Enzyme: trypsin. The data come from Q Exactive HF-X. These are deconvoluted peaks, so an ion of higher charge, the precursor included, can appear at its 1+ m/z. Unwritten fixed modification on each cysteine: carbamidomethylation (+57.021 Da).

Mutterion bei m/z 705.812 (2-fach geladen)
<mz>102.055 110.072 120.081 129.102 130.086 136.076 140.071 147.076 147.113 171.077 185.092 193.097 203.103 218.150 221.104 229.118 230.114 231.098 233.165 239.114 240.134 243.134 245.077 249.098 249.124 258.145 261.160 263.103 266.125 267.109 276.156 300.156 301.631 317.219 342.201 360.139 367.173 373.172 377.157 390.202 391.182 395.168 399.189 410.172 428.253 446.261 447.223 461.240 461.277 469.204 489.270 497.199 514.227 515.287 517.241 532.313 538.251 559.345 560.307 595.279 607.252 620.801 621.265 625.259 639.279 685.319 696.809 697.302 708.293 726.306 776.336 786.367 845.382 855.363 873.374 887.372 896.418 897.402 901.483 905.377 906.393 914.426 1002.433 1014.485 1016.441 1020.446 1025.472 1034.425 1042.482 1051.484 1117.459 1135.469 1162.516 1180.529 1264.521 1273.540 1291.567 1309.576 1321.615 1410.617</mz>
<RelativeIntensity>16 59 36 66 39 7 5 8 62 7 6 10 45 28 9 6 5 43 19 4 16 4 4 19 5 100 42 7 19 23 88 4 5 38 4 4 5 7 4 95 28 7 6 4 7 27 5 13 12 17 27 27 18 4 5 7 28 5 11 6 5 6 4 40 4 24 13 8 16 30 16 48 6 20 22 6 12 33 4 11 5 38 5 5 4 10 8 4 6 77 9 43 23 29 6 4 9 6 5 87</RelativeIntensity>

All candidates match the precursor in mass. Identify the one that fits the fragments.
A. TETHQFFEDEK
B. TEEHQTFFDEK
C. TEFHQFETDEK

The answer is B.

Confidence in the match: 0.99
Interpreted peaks: 102.055 (imm E), 110.072 (imm H), 120.081 (imm F), 129.102 (y1-H2O+), 130.086 (y1-NH3+), 147.113 (y1+), 203.103 (a2+), 230.114 (internal-QT), 231.098 (b2+), 239.114 (internal-EH-CO), 245.077 (internal-DE), 249.098 (internal-EH-H2O), 249.124 (internal-TF), 258.145 (y2-H2O+), 263.103 (internal-FD), 266.125 (internal-HQ), 267.109 (internal-EH), 276.156 (y2+), 360.139 (b3+), 367.173 (internal-HQT), 373.172 (y3-H2O+), 377.157 (internal-EHQ-H2O), 391.182 (y3+), 395.168 (internal-EHQ), 410.172 (internal-FFD), 469.204 (a4+), 497.199 (b4+), 517.241 (y8-H2O++), 538.251 (y4+), 607.252 (b5-H2O+), 625.259 (b5+), 685.319 (y5+), 696.809 (precursor-H2O++), 697.302 (precursor-NH3++), 708.293 (b6-H2O+), 726.306 (b6+), 786.367 (y6+), 845.382 (a7+), 855.363 (b7-H2O+), 873.374 (b7+), 896.418 (y7-H2O+), 897.402 (y7-NH3+), 914.426 (y7+), 1002.433 (b8-H2O+), 1020.446 (b8+), 1051.484 (y8+), 1117.459 (b9-H2O+), 1135.469 (b9+), 1162.516 (y9-H2O+), 1180.529 (y9+), 1264.521 (b10+), 1291.567 (y10-H2O+), 1309.576 (y10+), 1410.617 (precursor+)